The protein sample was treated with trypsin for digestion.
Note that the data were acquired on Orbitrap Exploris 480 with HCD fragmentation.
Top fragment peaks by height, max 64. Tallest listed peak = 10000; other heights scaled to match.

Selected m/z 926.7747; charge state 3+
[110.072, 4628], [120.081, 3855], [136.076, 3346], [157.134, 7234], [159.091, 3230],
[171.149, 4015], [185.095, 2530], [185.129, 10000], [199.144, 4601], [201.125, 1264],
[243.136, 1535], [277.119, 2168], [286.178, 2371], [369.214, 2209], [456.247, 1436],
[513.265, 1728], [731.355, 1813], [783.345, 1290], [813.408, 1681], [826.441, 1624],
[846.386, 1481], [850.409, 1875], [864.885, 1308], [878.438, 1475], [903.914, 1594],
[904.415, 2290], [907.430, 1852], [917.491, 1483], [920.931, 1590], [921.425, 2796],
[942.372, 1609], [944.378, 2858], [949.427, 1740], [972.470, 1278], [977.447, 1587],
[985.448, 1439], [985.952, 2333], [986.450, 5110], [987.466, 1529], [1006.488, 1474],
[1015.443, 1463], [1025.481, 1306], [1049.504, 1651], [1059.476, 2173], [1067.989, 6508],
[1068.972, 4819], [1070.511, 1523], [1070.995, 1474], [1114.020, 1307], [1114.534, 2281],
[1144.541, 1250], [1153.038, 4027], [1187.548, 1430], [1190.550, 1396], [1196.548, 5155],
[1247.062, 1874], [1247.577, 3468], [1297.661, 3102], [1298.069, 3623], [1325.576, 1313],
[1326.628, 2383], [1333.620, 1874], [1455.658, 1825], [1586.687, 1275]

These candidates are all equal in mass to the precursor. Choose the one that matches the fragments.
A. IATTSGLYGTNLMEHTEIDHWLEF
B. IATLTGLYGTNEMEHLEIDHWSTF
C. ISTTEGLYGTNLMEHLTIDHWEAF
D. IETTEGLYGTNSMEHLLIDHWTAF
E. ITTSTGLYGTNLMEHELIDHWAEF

A - IATTSGLYGTNLMEHTEIDHWLEF. b and y ions matched: 14 for A, 4 for B, 2 for C, 2 for D and 1 for E.

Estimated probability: 99%
Peak labels: 110.072 is H immonium | 120.081 is F immonium | 136.076 is Y immonium | 157.134 is a2+ | 159.091 is W immonium | 185.129 is b2+ | 243.136 is int(EI) | 277.119 is y2-H2O+ | 286.178 is b3+ | 369.214 is b4-H2O+ | 456.247 is b5-H2O+ | 513.265 is b6-H2O+ | 731.355 is y5+ | 846.386 is y6+ | 850.409 is y13++ | 907.430 is y14++ | 949.427 is y15-NH3++ | 977.447 is y16-H2O++ | 986.450 is y16++ | 1059.476 is y17-NH3++ | 1067.989 is y17++ | 1070.511 is y8-H2O+ | 1144.541 is y19-NH3++ | 1153.038 is y19++ | 1187.548 is y20-H2O++ | 1196.548 is y20++ | 1247.062 is y21++ | 1326.628 is y10+ | 1455.658 is y11+ | 1586.687 is y12+